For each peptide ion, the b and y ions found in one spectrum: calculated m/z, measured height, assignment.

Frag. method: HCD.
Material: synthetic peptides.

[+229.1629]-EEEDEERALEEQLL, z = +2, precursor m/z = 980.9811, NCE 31
132.102 (2) y(1)
359.213 (15) b(1)
373.245 (4) y(3)
488.255 (11) b(2)
573.759 (15) b(7)^2
609.278 (8) b(8)^2
617.298 (11) b(3)
665.820 (10) b(9)^2
730.341 (39) b(10)^2
732.325 (49) b(4)
794.862 (51) b(11)^2
858.892 (100) b(12)^2
861.368 (19) b(5)
915.434 (85) b(13)^2
971.552 (15) y(8)
990.410 (11) b(6)
1100.595 (19) y(9)
1229.637 (26) y(10)
1344.664 (7) y(11)
1473.707 (6) y(12)
1602.749 (9) y(13)

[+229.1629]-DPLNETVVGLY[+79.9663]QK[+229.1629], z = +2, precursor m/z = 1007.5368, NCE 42
345.197 (100) b(1)
376.276 (31) y(1)
442.250 (12) b(2)
504.334 (15) y(2)
669.377 (14) b(4)
747.364 (11) y(3)
798.419 (17) b(5)
860.448 (5) y(4)
899.467 (20) b(6)
917.469 (20) y(5)
998.536 (13) b(7)
1016.538 (10) y(6)
1097.604 (6) b(8)
1115.606 (3) y(7)
1154.625 (4) b(9)
1216.654 (2) y(8)
1267.710 (2) b(10)

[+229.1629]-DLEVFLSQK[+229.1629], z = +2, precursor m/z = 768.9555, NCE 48
345.197 (100) b(1)
376.276 (20) y(1)
458.281 (31) b(2)
504.334 (6) y(2)
587.324 (83) b(3)
591.366 (11) y(3)
686.392 (25) b(4)
704.450 (3) y(4)
833.461 (8) b(5)
851.519 (2) y(5)
946.545 (1) b(6)